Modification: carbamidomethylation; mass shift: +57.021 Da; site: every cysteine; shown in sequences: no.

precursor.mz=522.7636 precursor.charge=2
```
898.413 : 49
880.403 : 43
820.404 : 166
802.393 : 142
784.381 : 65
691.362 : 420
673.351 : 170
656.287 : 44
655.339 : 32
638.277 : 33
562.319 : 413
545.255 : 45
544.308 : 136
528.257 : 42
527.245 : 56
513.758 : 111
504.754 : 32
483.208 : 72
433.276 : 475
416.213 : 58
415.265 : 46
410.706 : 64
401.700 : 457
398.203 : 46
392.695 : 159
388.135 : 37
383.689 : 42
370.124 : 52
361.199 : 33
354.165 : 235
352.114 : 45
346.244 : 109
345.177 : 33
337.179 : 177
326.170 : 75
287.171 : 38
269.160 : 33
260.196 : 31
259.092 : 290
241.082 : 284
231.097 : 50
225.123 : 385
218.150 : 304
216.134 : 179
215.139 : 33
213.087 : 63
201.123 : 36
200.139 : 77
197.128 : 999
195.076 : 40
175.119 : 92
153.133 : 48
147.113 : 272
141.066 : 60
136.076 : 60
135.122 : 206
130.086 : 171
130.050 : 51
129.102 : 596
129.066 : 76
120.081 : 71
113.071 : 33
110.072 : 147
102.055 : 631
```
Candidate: [Gln->pyro-Glu]-QLEEESKAK
Confidence in the match: 0.99
Molecular formula: C44H73N11O18; Calculated mass: 1043.5135 Da; Backbone bonds with an ion: 7 of 8; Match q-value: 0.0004; Residues whose order the peaks leave open: Q1-L2
Explained peaks: 102.06 is immonium E; 129.10 is y1-H2O; 130.09 is y1-NH3; 147.11 is y1; 197.13 is a2; 200.14 is y2-H2O; 201.12 is y2-NH3; 216.13 is int SK; 218.15 is y2; 225.12 is b2; 231.10 is int EE-CO; 241.08 is int EE-H2O; 259.09 is int EE; 269.16 is int SKA-H2O; 287.17 is int SKA; 326.17 is a3; 337.18 is y6-H2O++; 345.18 is int ESK; 346.24 is y3; 354.17 is b3; 370.12 is int EEE-H2O; 388.14 is int EEE; 401.70 is y7-H2O++; 410.71 is y7++; 415.27 is y4-H2O; 416.21 is int ESKA; 433.28 is y4; 483.21 is b4; 513.76 is precursor-H2O++; 544.31 is y5-H2O; 562.32 is y5; 673.35 is y6-H2O; 691.36 is y6; 802.39 is y7-H2O; 820.40 is y7; 880.40 is b8-H2O; 898.41 is b8

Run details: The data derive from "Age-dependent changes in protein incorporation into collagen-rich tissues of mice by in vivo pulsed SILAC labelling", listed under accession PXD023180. The sample under study is from Mus musculus. The sample was digested using trypsin. Fragmented by HCD.